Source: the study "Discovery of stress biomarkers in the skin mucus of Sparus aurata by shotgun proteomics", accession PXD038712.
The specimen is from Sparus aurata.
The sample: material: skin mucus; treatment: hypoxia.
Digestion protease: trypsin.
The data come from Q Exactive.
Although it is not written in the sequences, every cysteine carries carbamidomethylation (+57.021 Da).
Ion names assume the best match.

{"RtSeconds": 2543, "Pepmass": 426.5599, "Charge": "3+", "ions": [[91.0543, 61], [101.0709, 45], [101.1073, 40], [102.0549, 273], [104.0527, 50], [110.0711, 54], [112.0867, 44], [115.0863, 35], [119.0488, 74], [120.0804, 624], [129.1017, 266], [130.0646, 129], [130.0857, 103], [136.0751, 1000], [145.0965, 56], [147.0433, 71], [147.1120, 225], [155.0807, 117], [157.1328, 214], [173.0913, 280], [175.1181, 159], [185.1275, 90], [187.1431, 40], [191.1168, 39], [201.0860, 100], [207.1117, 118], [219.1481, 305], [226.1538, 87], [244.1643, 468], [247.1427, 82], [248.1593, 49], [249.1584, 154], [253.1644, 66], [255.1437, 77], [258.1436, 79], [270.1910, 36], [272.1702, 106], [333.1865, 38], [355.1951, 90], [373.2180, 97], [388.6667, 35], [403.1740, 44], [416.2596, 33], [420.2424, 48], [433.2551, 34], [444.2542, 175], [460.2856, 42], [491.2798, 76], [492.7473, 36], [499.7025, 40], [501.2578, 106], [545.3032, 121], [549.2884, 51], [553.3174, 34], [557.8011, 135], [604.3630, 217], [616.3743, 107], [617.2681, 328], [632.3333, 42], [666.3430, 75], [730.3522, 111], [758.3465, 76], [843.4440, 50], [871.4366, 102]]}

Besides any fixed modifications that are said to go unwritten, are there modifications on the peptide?
No, none.

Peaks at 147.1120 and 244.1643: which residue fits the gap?
With a residue mass of 97.0528, proline (P) matches the gap of 97.0523.

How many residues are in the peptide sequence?
The peptide has 11 residues.

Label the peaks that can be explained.
y1+ +K: 147.1120
y2+ +P: 244.1643
y9++: 501.2578
y10++ +I: 557.8011
b3+ +YIR: 433.2551
y1-H2O+: 129.1017
y1-NH3+: 130.0857
y2-H2O+: 226.1538
y3-H2O+: 355.1951
y7-H2O+: 730.3522
y9-NH3++: 492.7473
y10-NH3++: 549.2884
a2+: 249.1584
immonium K: 101.1073
immonium E: 102.0549
immonium R-NH3: 112.0867
immonium F: 120.0804
immonium Y: 136.0751

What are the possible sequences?
* YIRPGNGFEPK	99%
Apparently also in the isolation window: MRDVDLTATPR, 3+, precursor 425.56. Ions: y1+ 175.1181, y2+ 272.1702, y3+ 373.2180, b3+ 403.1740, y4+ 444.2542, y5+ 545.3032, b5+ 617.2681